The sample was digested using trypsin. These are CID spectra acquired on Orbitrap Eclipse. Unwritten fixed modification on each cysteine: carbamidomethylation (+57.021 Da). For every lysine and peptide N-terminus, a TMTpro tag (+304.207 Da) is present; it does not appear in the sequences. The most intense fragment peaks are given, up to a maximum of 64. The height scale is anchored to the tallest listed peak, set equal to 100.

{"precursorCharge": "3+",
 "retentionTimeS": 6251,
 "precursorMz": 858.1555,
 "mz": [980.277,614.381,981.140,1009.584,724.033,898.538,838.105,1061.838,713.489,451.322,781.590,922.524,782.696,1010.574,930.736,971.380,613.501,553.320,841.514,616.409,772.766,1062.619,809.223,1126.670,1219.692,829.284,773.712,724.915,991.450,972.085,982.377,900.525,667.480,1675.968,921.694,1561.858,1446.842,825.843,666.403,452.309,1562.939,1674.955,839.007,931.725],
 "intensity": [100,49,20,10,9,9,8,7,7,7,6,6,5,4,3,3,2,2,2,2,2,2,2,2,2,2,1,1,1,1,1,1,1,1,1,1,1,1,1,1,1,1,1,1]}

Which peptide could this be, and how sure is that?
- LEFDLSPLNLDIGQVYK (0.99)

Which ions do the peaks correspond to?
614.381 is y(2) | 1009.584 is b(6) | 898.538 is y(5) | 451.322 is y(1) | 922.524 is b(5) | 1010.574 is b(6)+i | 841.514 is y(4) | 1126.670 is y(7) | 1219.692 is b(8) | 724.915 is y(10)-H2O(2+) | 1675.968 is b(12)+i | 1561.858 is b(11) | 1446.842 is b(10) | 666.403 is a(3) | 1674.955 is b(12)